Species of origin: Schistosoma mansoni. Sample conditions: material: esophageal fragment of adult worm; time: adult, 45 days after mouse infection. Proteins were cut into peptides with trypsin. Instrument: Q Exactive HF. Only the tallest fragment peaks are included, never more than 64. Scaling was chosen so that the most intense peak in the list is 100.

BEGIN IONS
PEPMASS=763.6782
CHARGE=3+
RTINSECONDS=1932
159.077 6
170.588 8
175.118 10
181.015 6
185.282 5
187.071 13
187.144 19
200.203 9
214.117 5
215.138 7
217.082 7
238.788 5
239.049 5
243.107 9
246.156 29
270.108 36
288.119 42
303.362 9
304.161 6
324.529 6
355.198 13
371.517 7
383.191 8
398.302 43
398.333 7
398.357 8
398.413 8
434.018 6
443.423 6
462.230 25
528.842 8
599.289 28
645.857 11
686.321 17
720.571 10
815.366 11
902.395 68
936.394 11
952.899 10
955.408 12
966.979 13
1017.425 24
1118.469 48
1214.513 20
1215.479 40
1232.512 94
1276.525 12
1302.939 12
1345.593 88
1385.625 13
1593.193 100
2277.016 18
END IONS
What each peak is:
175.118 y1 +R
246.156 y2 +A
462.230 y4 +SE
599.289 y5 +H
686.321 y6 +S
815.366 y7 +E
902.395 y8 +S
1017.425 y9 +D
1118.469 y10 +T
1232.512 y11 +N
1345.593 y12 +L
187.071 b2 +AD
288.119 b3 +T
1214.513 y11-H2O
1215.479 y11-NH3
936.394 y17-NH3^2
270.108 b3-H2O
383.191 b4-H2O
159.077 a2
187.144 TI-CO internal
215.138 TI internal
217.082 DT internal
243.107 NQ internal
Best hit: ADTIEATNQLNTDSESHSEAR
Estimated confidence: confident, 99%
PTMs: none
Elemental formula: C90H145N29O41
Share of listed intensity explained: 63%
Bonds covered: 13 of 20
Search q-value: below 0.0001
Observed mass: 2288.013 Da